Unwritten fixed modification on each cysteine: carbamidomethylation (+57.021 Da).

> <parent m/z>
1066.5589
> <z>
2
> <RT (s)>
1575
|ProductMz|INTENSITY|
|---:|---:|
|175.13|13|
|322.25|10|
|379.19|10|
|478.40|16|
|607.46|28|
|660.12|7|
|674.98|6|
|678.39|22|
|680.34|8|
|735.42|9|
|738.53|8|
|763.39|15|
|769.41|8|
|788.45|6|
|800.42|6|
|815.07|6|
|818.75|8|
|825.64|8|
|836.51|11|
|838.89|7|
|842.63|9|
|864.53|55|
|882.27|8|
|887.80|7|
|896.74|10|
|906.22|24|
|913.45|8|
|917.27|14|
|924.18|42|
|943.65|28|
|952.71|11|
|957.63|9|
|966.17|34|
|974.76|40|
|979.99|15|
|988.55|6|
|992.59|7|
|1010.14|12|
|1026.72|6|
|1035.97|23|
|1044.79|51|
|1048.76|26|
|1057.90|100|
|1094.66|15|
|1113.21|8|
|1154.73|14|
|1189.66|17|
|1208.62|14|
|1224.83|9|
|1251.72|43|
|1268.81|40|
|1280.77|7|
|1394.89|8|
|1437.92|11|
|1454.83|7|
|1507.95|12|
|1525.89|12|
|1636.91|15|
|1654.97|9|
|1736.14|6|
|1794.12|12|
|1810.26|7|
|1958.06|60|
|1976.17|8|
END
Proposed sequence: LAHGVEAGEPVETPTVVRDR
ID confidence: 99%
Modified residues: none | Calculated mass: 2131.1022 Da | Precursor error: +0.5 ppm | Order taken from the database: P10-E12, P14-D19
What each peak is: 175.13 [y1] | 842.63 [y7] | 943.65 [y8] | 1268.81 [y11] | 1454.83 [y13] | 1525.89 [y14] | 763.39 [y14²⁺] | 1654.97 [y15] | 906.22 [y17²⁺] | 974.76 [y18²⁺] | 1010.14 [y19²⁺] | 322.25 [b3] | 379.19 [b4] | 478.40 [b5] | 607.46 [b6] | 678.39 [b7] | 735.42 [b8] | 864.53 [b9] | 1189.66 [b12] | 1958.06 [b19] | 825.64 [y7-NH3] | 1154.73 [y10-NH3] | 1251.72 [y11-NH3] | 1437.92 [y13-NH3] | 1507.95 [y14-H2O] | 1636.91 [y15-H2O] | 1736.14 [y16-H2O] | 836.51 [a9] | 1057.90 [precursor-H2O²⁺]

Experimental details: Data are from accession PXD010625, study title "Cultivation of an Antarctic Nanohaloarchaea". The protein sample was treated with trypsin for digestion. The instrument in this experiment was Orbitrap Fusion Lumos. Low-resolution MS/MS; allow 0.5 m/z on fragment masses.